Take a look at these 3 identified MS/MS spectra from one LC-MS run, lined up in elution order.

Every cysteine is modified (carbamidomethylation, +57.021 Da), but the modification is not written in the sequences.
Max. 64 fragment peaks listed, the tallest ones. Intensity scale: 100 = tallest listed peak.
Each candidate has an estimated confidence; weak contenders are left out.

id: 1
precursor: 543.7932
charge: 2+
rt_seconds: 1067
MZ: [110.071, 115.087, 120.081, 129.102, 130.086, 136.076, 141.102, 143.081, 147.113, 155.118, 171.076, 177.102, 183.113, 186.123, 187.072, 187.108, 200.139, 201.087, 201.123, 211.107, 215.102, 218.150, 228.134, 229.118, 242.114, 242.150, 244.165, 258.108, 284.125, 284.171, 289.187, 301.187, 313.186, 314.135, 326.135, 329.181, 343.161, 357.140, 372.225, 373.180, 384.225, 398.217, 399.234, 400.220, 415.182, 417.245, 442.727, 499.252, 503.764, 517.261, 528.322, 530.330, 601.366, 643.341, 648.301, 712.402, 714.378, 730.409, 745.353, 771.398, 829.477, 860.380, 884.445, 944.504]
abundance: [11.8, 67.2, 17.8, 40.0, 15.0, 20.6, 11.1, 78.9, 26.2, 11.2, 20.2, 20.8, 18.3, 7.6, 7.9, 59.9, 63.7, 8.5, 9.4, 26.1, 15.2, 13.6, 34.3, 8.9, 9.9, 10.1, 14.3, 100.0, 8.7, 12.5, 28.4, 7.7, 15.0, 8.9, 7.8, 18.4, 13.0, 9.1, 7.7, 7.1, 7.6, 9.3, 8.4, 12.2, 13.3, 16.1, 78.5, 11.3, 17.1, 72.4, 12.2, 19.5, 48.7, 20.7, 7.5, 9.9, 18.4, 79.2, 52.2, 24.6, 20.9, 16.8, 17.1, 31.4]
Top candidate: AADVEALQAAK
Reliability: secure
Fragment matches: {"115.09": "a2", "129.10": "y1-H2O", "130.09": "y1-NH3", "143.08": "b2", "147.11": "y1", "200.14": "y2-H2O", "201.12": "y2-NH3", "218.15": "y2", "258.11": "b3", "289.19": "y3", "301.19": "y6 2+", "313.19": "internal ALQ", "384.23": "internal ALQA", "399.23": "y4-H2O", "400.22": "y4-NH3", "415.18": "internal ADVE", "417.25": "y4", "530.33": "y5", "601.37": "y6", "712.40": "y7-H2O", "730.41": "y7", "829.48": "y8", "944.50": "y9"}
Probable co-eluting peptide: NLDPMPSEGK (2+), giving b2 228.13, b3 343.16, y5 517.26, y6 648.30, y7 745.35, y8 860.38

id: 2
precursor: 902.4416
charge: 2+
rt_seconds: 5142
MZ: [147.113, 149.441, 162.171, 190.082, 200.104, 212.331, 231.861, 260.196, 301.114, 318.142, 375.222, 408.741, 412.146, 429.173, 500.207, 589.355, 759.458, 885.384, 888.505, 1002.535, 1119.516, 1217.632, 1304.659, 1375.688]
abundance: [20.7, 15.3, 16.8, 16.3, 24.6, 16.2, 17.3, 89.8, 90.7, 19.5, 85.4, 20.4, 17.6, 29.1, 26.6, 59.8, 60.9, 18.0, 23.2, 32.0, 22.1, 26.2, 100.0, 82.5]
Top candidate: N(+0.98)GQQASSQNEGLTIDLK
Reliability: probable
Competing matches: NGQ(+0.98)QASSQNEGLTIDLK (outside chance)
Fragment matches for the first candidate: {"147.11": "y1", "200.10": "internal QA", "260.20": "y2", "301.11": "b3", "375.22": "y3", "412.15": "b4-NH3", "429.17": "b4", "500.21": "b5", "589.36": "y5", "759.46": "y7", "888.51": "y8", "1002.54": "y9", "1217.63": "y11", "1304.66": "y12", "1375.69": "y13"}

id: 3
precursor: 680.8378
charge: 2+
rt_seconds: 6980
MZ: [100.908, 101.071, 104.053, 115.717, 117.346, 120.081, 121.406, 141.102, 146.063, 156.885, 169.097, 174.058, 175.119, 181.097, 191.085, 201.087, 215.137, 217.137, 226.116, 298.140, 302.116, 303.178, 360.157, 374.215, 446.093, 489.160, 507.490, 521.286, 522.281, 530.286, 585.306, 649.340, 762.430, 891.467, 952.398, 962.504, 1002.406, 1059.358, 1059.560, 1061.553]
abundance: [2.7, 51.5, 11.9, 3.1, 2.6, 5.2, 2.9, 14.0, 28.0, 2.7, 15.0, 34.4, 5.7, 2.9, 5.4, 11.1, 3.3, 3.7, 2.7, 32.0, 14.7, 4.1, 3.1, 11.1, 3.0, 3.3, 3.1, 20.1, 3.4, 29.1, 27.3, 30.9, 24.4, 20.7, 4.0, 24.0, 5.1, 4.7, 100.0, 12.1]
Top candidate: (+42.01)-MQPAEIQFAQR
Reliability: secure
Fragment matches: {"101.07": "Imm-Q", "104.05": "Imm-M", "120.08": "Imm-F", "141.10": "internal PA-CO", "146.06": "a1", "169.10": "internal PA", "174.06": "b1", "175.12": "y1", "201.09": "internal AE", "298.14": "internal PAE", "302.12": "b2", "303.18": "y2", "374.22": "y3", "521.29": "y4", "530.29": "y9 2+", "585.31": "y10-H2O 2+", "649.34": "y5", "762.43": "y6", "891.47": "y7", "962.50": "y8", "1059.56": "y9"}

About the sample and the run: Species of origin: Homo sapiens. Conditions of this sample: method: Q Exactive, LC-MS/MS. The fragmentation method was HCD.